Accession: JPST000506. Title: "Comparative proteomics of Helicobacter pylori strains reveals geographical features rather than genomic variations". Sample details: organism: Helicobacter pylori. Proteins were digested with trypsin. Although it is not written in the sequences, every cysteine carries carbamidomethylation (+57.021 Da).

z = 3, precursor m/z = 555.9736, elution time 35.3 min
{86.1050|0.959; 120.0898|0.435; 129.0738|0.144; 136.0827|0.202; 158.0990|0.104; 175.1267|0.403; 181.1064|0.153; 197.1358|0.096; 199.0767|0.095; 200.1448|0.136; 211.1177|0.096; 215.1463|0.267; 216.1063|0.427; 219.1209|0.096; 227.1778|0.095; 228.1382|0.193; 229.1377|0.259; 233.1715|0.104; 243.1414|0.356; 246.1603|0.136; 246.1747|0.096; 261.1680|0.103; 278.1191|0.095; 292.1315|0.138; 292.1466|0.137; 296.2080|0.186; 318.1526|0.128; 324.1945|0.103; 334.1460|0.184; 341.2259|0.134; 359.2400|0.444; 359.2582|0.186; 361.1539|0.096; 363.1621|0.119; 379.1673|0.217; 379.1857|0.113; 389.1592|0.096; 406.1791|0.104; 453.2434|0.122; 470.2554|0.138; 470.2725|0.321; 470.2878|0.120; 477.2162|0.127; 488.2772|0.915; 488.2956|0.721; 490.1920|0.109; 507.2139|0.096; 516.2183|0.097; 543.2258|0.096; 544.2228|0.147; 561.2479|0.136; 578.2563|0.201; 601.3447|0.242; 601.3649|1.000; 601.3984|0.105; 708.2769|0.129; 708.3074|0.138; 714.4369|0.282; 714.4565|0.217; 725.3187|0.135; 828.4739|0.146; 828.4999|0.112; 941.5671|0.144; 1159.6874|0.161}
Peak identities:
* 246.16 = y2
* 359.24 = y3
* 488.28 = y4
* 601.36 = y5
* 714.46 = y6
* 828.50 = y7
* 941.57 = y8
* 1159.69 = y10
* 379.17 = b3
* 507.21 = b4
* 578.26 = b5
* 725.32 = b6
* 470.27 = y4-H2O
* 361.15 = b3-H2O
* 490.19 = b4-NH3
* 708.31 = b6-NH3
ID: TNYQAFLNLLEIAR (very strong)
Cleavages seen: 10 of 13 | Neutral mass: 1664.899 Da